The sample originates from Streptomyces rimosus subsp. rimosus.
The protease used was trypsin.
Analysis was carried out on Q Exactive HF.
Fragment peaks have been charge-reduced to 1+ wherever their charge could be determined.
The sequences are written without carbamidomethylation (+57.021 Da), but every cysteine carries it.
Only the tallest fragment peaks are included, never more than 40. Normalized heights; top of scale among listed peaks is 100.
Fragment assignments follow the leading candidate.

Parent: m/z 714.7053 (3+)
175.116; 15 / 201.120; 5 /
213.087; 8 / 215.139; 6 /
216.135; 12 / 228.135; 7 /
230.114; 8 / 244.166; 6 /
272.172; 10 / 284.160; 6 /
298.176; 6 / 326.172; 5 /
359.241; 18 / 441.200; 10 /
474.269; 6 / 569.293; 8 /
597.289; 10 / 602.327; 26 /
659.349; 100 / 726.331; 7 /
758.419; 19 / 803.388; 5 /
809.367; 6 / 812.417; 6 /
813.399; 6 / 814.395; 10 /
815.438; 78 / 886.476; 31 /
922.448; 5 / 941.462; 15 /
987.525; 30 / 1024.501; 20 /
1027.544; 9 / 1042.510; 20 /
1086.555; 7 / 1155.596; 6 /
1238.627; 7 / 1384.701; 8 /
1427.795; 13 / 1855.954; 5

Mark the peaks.
359.24 [y(3)] | 474.27 [y(4)] | 602.33 [y(6)] | 659.35 [y(7)] | 758.42 [y(8)] | 815.44 [y(9)] | 886.48 [y(10)] | 987.53 [y(11)] | 216.14 [b(2)] | 812.42 [b(8)] | 941.46 [b(9)] | 1042.51 [b(10)] | 1155.60 [b(11)] | 1384.70 [b(14)] | 1024.50 [b(10)-H2O] | 569.29 [b(11)-H2O 2+] | 1238.63 [b(12)-H2O] | 213.09 [int(PD)] | 215.14 [int(TL)] | 228.14 [int(AGV)] | 230.11 [int(TAG)] | 326.17 [int(PDL)] | 441.20 [int(PDLD)] | 597.29 [int(PDLDGV)]

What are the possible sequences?
* SKPDLDGVETLTAGVGGADALR (99%)

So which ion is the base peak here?
Identity of m/z 659.349: y(7) - the last 7 residues (GGADALR), charge 1+.

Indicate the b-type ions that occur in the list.
b2, b8, b9, b10, b11 and b14.